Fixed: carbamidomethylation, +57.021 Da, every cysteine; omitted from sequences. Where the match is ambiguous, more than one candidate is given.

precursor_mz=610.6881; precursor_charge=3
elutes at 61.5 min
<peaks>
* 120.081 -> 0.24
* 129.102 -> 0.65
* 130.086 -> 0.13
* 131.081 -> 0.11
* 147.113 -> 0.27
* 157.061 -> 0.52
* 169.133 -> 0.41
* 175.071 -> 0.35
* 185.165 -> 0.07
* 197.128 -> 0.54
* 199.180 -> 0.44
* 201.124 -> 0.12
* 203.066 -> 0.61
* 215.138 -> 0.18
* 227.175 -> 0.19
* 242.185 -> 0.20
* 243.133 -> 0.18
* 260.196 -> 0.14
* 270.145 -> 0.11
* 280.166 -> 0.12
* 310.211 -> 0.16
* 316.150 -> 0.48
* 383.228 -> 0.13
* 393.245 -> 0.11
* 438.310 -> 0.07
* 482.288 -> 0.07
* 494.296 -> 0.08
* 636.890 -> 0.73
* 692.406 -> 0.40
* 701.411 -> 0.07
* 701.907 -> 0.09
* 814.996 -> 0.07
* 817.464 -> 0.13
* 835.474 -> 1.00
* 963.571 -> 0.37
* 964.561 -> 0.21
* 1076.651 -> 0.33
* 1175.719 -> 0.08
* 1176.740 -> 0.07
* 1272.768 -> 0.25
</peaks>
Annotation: y1 (147.113); y2 (260.196); y4 (494.296); y7 (835.474); y8 (963.571); y8++ (482.288); y9 (1076.651); y10 (1175.719); y11 (1272.768); y11++ (636.890); y12++ (701.411); b2 (203.066); b3 (316.150); y1-H2O (129.102); y1-NH3 (130.086); y2-H2O (242.185); y7-H2O (817.464); y12-H2O++ (692.406); a2 (175.071); int PV-CO (169.133); int PV (197.128); int LI-CO (199.180); int LS (201.124); int IE-CO (215.138); int LI (227.175); int IE (243.133); int PVI (310.211); int PVIK (438.310); immonium F (120.081); y12++ M+1 (701.907)
Candidates, best first:
- SDLIEPVIKPMLSFLK (prob. 0.99)
Theoretical neutral mass: 1829.0372 Da | Error: +2.9 ppm | Matched intensity: 85% | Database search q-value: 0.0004 | Species: Olea europaea | Measured neutral mass: 1829.042 Da

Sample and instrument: The sample was prepared from Olea europaea subsp. europaea. Conditioned medium centrifuged, filtered (0.45/0.22 µm), lyophilized, TCA/acetone precipitated (or loaded directly), S-Trap trypsin digestion, C18 StageTip cleanup; nanoLC on 50 cm C18, 90 min gradient, Orbitrap Exploris 240 positive DDA top20 HCD. Experimental condition: strain: cultivar Galega vulgar, embryogenic line; material: conditioned culture medium (secretome). The proteins had been digested by trypsin. Tandem mass spectra were obtained on Orbitrap Exploris 240.